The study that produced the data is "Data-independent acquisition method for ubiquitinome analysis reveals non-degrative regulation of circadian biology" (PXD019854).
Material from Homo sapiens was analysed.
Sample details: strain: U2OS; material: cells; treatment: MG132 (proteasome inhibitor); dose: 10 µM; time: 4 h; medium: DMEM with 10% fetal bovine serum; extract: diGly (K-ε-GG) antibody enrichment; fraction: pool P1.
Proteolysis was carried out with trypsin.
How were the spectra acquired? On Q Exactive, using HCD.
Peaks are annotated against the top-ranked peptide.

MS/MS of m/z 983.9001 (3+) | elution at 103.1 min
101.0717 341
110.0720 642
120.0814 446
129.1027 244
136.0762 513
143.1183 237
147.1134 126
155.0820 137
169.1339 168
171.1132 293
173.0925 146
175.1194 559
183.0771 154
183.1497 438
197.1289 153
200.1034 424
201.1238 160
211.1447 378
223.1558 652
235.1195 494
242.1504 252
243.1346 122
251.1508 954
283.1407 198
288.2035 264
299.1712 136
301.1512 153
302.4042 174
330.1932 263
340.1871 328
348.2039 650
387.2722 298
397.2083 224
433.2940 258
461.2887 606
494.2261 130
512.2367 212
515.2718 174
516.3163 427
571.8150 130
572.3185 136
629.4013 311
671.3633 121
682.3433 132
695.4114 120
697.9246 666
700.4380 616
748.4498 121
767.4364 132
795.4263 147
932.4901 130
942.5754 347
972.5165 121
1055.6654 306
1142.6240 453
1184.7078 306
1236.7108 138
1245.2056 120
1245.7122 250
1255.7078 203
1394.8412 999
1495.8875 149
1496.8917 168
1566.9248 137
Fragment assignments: {"175.1194": "y1 +R", "288.2035": "y2 +L", "387.2722": "y3 +V", "516.3163": "y4 +E", "629.4013": "y5 +I", "700.4380": "y6 +A", "942.5754": "y7 +K(gg)", "1055.6654": "y8 +L", "1184.7078": "y9 +E", "1394.8412": "y11 +PL", "697.9246": "y11 2+", "1495.8875": "y12 +T", "748.4498": "y12 2+", "1566.9248": "y13 +A", "1245.2056": "y22 2+", "211.1447": "b2 +LP", "348.2039": "b3 +H", "461.2887": "b4 +L", "972.5165": "b9", "1142.6240": "b11 +LG", "571.8150": "b11 2+", "1255.7078": "b12 +I", "330.1932": "b3-H2O", "183.1497": "a2", "433.2940": "a4", "143.1183": "internal GL-CO", "155.0820": "internal PG", "171.1132": "internal GL", "173.0925": "internal AT", "200.1034": "internal QA", "223.1558": "internal HL-CO", "235.1195": "internal PH", "242.1504": "internal IQ", "243.1346": "internal LE", "251.1508": "internal HL", "283.1407": "internal QAT-H2O", "299.1712": "internal GIQ", "301.1512": "internal QAT", "340.1871": "internal PLE", "397.2083": "internal PGLE", "512.2367": "internal PGLED", "695.4114": "internal PLELK(gg)", "101.0717": "immonium Q", "110.0720": "immonium H", "572.3185": "b11 2+ isotope", "1245.7122": "y22 2+ isotope", "1496.8917": "y12 isotope"}
ID: LPHLPGLEDLGIQATPLELK(gg)AIEVLR
Probability correct: 99%
Calculated mass: 2948.6699 Da
Explained intensity: 83%
Organism: Homo sapiens